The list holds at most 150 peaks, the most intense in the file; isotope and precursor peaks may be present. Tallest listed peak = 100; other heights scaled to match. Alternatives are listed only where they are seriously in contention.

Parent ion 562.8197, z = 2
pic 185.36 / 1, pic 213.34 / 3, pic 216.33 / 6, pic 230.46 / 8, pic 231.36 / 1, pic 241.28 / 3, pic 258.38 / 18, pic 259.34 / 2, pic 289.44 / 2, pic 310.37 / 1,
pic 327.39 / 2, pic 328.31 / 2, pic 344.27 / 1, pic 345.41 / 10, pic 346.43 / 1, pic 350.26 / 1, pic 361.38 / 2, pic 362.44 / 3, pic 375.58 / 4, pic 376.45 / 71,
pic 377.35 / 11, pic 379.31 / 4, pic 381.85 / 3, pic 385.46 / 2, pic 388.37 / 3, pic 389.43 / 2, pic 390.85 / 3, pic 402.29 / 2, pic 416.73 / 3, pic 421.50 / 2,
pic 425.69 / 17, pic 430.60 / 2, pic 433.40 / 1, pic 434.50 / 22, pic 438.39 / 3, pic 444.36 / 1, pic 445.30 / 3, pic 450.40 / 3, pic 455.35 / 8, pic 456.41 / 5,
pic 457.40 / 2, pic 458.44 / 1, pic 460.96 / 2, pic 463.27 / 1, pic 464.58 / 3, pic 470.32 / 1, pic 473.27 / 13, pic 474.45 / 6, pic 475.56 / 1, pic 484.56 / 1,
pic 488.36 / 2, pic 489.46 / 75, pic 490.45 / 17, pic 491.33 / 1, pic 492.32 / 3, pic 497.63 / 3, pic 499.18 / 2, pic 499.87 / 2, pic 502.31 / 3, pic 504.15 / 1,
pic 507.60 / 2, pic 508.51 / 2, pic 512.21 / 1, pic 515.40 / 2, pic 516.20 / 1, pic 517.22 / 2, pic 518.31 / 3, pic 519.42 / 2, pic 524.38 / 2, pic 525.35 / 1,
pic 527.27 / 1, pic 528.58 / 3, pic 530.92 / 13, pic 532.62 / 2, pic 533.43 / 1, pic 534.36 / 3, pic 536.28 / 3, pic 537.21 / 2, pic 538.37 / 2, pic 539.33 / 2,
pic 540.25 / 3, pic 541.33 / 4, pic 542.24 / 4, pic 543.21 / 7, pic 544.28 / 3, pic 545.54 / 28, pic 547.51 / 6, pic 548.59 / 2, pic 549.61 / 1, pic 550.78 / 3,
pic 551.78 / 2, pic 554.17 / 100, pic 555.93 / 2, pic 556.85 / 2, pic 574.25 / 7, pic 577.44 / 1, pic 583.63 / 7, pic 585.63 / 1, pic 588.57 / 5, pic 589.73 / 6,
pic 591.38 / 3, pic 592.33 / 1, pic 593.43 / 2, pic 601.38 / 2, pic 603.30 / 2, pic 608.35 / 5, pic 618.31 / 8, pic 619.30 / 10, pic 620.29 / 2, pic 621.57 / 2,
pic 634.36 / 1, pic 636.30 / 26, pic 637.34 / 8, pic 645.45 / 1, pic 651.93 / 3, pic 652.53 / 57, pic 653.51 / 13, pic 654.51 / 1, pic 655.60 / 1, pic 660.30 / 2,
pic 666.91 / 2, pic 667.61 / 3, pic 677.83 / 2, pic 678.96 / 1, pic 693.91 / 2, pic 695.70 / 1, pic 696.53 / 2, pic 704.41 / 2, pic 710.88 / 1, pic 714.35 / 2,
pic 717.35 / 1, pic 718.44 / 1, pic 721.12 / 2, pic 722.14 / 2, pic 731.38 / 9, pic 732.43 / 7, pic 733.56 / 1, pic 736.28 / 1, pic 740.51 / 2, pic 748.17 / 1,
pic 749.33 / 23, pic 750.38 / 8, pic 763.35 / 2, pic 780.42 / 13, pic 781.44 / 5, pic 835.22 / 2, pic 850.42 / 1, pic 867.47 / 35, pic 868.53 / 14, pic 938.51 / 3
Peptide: WASQYLK(tmt) 99%
Modified residues: a TMT 6/10/11-plex tag on K7
Formula: C51[13C]4H82N11[15N]O13
Precursor error: +1.7 ppm
Explained intensity: 62%
Source protein: Endoplasmic reticulum resident protein 29 (Erp29, P57759)
Protein positions: 200-206
Species: Mus musculus
Precursor neutral mass: 1123.625 Da
Residues the ladder does not order: W1-A2
Annotated peaks:
376.45,y1+
489.46,y2+
652.53,y3+
780.42,y4+
867.47,y5+
434.50,y5++
258.38,b2+
345.41,b3+
473.27,b4+
636.30,b5+
749.33,b6+
455.35,b4-H2O+
618.31,b5-H2O+
619.30,b5-NH3+
731.38,b6-H2O+
554.17,p-H2O++
377.35,y1+ iso1
490.45,y2+ iso1
620.29,b5-NH3+ iso1
637.34,b5+ iso1
653.51,y3+ iso1
750.38,b6+ iso1
781.44,y4+ iso1
868.53,y5+ iso1

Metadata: Derived from Mus musculus. Lysate methanol-precipitated, dissolved in urea, reduced with TCEP, alkylated with iodoacetamide, biotinylated proteins enriched on streptavidin beads, trypsin digested, TMT labeled and pooled; EASY PepMap RSLC C18 nanoLC on Orbitrap Fusion Tribrid. Sample details: strain: C2C12; material: myoblast cells; treatment: APEX-galectin-1 proximity labeling; extract: streptavidin enrichment of biotinylated proteins. For digestion, trypsin was used. The peptide ions were fragmented by CID; the mass spectrometer was Orbitrap Fusion. Fragment masses are of low resolution, good to about 0.5 m/z.